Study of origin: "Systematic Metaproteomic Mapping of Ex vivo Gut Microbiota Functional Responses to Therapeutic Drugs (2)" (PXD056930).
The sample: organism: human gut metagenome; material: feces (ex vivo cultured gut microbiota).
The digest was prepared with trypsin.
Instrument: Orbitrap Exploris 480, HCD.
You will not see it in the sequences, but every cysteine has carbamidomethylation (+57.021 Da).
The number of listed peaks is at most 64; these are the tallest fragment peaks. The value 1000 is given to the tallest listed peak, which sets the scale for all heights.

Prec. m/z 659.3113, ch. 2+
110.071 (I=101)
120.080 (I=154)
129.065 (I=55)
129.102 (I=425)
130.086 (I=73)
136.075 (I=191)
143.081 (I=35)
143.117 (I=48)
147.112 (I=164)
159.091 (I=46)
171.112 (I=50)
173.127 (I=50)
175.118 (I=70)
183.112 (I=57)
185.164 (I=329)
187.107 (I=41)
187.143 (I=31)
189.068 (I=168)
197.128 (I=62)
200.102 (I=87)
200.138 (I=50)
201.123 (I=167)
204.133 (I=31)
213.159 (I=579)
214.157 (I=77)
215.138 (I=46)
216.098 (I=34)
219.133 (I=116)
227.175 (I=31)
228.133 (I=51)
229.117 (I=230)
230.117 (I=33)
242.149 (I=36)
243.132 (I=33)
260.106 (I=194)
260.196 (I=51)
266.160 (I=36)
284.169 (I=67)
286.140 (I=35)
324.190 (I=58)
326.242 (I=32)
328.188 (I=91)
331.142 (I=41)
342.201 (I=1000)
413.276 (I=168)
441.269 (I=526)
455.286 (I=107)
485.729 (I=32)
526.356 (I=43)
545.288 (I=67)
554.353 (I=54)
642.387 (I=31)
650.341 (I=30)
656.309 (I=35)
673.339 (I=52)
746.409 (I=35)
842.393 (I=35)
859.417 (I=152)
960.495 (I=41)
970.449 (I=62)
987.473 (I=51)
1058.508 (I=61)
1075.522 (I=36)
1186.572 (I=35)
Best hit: MGAAQWQNFHK
Conf.: 99%
Modified residues: none; Theoretical neutral mass: 1316.6084 Da; Precursor mass error: -0.3 ppm; Explained intensity: 30%; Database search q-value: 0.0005; Measured neutral mass: 1316.608 Da; Termini: one end was not made by the enzyme; Order not shown by the fragments: Q7-F9
Peaks accounted for:
immonium H	110.071
immonium F	120.080
y1-H2O	129.102
y1-NH3	130.086
y1	147.112
immonium W	159.091
b2	189.068
internal GAA	200.102
b3	260.106
y2-H2O	266.160
y2	284.169
b4	331.142
y7-NH3 2+	485.729
y5-NH3	656.309
y5	673.339
y6-NH3	842.393
y6	859.417
y7-NH3	970.449
y7	987.473
y8	1058.508
y10	1186.572